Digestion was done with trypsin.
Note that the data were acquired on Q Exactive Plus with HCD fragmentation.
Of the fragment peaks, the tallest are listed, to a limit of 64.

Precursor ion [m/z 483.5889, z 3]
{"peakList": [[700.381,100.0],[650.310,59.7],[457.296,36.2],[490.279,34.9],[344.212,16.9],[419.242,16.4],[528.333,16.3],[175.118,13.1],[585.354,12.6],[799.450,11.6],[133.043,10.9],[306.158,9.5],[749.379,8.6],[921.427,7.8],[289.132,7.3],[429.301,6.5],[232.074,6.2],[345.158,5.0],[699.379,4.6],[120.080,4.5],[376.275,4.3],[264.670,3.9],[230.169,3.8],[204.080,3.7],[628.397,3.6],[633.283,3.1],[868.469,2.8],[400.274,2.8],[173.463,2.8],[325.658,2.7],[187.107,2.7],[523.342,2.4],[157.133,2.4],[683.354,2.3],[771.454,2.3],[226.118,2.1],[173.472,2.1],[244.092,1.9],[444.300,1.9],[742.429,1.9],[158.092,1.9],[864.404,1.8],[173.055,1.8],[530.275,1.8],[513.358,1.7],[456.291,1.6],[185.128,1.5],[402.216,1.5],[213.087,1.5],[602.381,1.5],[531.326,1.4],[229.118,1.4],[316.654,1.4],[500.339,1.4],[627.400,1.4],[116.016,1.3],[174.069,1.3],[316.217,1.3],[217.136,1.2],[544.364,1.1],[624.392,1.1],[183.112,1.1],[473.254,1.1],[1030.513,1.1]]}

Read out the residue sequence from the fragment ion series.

Since the precursor at m/z 483.5889 has charge 3+, its neutral mass is 1447.745 Da.

y series, reading in from the C-terminus, initial value water plus a proton (19.018):
y1 175.118: +156.100 = R
y2 306.158: +131.040 = M
y3 419.242: +113.084 = L/I
y4 490.279: +71.037 = A
y5 650.310: +160.031 = C(+57.02)
y6 749.379: +99.069 = V
y7 864.404: +115.025 = D
y8 921.427: +57.023 = G
Gap between the last y ion and the whole peptide (MH+): 527.33 = residues left unassigned

The b series is read from the N-terminus and starts from a proton (1.007):
b1 344.212: +343.205 = N with the terminal +229.16
b2 457.296: +113.084 = L/I
b3 528.333: +71.037 = A
b4 585.354: +57.021 = G
b5 700.381: +115.027 = D
b6 799.450: +99.069 = V
b8 1030.513: +231.063 = a gap that fits A + C(+57.02) (order open)
The whole peptide (MH+ - H2O) lies 400.23 above the last b ion, matching residues left unassigned

We match the spectrum to (tmt)-NLAGDVC(cam)AIMR, calculated mass 1447.748 Da. The masses do not tell L from I, so that choice is not read from the ladders.

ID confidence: 99%
Fragment matches: 175.118 = y1, 306.158 = y2, 419.242 = y3, 490.279 = y4, 650.310 = y5, 325.658 = y5++, 749.379 = y6, 864.404 = y7, 921.427 = y8, 344.212 = b1, 457.296 = b2, 528.333 = b3, 585.354 = b4, 700.381 = b5, 799.450 = b6, 1030.513 = b8, 158.092 = y1-NH3, 289.132 = y2-NH3, 402.216 = y3-NH3, 473.254 = y4-NH3, 633.283 = y5-NH3, 683.354 = b5-NH3, 316.217 = a1, 429.301 = a2, 500.339 = a3, 771.454 = a6, 157.133 = LA-CO internal, 173.055 = GD internal, 185.128 = LA internal, 204.080 = C(cam)A-CO internal, 232.074 = C(cam)A internal, 244.092 = AGD internal, 345.158 = C(cam)AI internal, 133.043 = imm(C(cam)), 230.169 = intact tag